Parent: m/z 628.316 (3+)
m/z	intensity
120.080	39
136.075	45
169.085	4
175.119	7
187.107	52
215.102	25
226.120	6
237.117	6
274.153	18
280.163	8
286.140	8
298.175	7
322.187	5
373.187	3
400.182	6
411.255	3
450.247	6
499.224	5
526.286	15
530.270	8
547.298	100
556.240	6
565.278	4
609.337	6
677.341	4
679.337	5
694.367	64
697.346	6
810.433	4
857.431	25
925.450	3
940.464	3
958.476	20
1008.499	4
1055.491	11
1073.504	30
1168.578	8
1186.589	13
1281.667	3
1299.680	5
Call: DVANPSLLDTYFPQFR
Confidence: 99%
Modified residues: none | Theoretical neutral mass: 1881.9261 Da
Peak annotations:
F immonium: 120.080
Y immonium: 136.075
y1: 175.119
a2: 187.107
b2: 215.102
internal PQ: 226.120
y4 2+: 274.153
b3: 286.140
internal PSL: 298.175
y2: 322.187
internal FPQ: 373.187
b4: 400.182
y3: 450.247
internal PSLLD: 526.286
y4-NH3: 530.270
y4: 547.298
y5-NH3: 677.341
b7-H2O: 679.337
y5: 694.367
b7: 697.346
b8: 810.433
y6: 857.431
b9: 925.450
y7-H2O: 940.464
y7: 958.476
b10-H2O: 1008.499
y8-H2O: 1055.491
y8: 1073.504
y9-H2O: 1168.578
y9: 1186.589
y10-H2O: 1281.667
y10: 1299.680

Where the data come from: The sample was digested using trypsin.